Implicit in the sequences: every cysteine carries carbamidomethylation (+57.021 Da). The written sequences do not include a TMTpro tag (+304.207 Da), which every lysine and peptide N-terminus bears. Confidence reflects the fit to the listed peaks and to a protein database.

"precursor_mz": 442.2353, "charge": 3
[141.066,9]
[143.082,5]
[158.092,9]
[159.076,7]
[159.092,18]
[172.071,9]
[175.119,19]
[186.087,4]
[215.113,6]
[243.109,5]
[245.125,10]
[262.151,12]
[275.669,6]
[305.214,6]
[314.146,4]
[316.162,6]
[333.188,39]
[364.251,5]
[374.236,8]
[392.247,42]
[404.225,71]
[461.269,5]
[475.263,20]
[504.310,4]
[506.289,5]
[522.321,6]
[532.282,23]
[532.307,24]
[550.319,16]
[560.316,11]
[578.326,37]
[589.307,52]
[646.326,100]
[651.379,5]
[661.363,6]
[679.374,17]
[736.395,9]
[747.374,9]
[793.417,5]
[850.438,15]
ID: SWTGGGAAASR
Posterior probability: 99%
PTMs: only the fixed ones | Chemical formula: C50[13C]7H90N16[15N]2O18 | Theoretical neutral mass: 1323.6856 Da | Precursor mass error: -1.2 ppm | Protein match: Protease 1 (P15636) | Protein positions: 438-448 | Neutral mass: 1323.684 Da | Specificity: one end was not made by the enzyme
Identified fragments:
| m/z | ion |
|---|---|
| 141.066 | internal TG-H2O |
| 143.082 | internal AA |
| 158.092 | y1-NH3 |
| 159.076 | internal TG |
| 159.092 | imm. W |
| 172.071 | internal GGG |
| 175.119 | y1 |
| 186.087 | internal GGA |
| 243.109 | internal GGGA |
| 245.125 | y2-NH3 |
| 262.151 | y2 |
| 305.214 | tag ion |
| 316.162 | y3-NH3 |
| 333.188 | y3 |
| 364.251 | a1 |
| 392.247 | b1 |
| 404.225 | y4 |
| 475.263 | y5 |
| 532.282 | y6 |
| 560.316 | b2-H2O |
| 578.326 | b2 |
| 589.307 | y7 |
| 646.326 | y8 |
| 651.379 | a3 |
| 661.363 | b3-H2O |
| 679.374 | b3 |
| 736.395 | b4 |
| 747.374 | y9 |
| 793.417 | b5 |
| 850.438 | b6 |

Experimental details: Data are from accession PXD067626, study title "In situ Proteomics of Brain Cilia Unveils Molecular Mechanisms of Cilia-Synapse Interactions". This one is from Mus musculus. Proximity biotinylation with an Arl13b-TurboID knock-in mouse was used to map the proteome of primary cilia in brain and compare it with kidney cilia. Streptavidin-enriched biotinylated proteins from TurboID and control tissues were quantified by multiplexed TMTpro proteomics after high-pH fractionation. Digestion of the proteins employed trypsin. Fragmentation = HCD.